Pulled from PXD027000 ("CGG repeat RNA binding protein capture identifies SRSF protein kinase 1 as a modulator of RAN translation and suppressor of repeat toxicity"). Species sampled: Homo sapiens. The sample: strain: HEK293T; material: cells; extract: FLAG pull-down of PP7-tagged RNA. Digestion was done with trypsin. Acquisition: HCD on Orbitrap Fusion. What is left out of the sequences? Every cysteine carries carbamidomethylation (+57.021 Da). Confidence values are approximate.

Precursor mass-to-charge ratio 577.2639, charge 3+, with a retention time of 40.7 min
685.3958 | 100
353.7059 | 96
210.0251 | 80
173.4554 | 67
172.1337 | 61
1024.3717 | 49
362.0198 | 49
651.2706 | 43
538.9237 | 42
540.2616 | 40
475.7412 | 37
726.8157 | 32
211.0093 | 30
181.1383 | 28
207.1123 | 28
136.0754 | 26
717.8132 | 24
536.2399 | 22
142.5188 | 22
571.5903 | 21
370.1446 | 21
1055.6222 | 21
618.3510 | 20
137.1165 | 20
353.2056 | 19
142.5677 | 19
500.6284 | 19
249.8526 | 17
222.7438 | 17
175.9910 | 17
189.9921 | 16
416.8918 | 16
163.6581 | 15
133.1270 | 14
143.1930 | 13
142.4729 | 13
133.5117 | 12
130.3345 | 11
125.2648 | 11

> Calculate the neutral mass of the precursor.
1728.770 Da = 3 × (m/z − 1.00728).

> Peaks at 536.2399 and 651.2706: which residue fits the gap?
Observed 115.0307, residue mass 115.0269, matched to aspartate (D).

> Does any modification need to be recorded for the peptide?
Reportable modification: yes; a heavy SILAC label on R2, a heavy SILAC label on R12 and a heavy SILAC label on R13.

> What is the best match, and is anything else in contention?
DR(+6)EEDEEDAYER(+6)R(+6) (99%)

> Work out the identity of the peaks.
181.1383 (y1); 172.1337 (y2++); 353.7059 (y5++); 475.7412 (y7++); 540.2616 (y8++); 726.8157 (y11++); 538.9237 (y12+++); 536.2399 (b4); 651.2706 (b5); 1024.3717 (b8); 717.8132 (y11-H2O++); 571.5903 (parent-NH3+++); 136.0754 (imm(Y))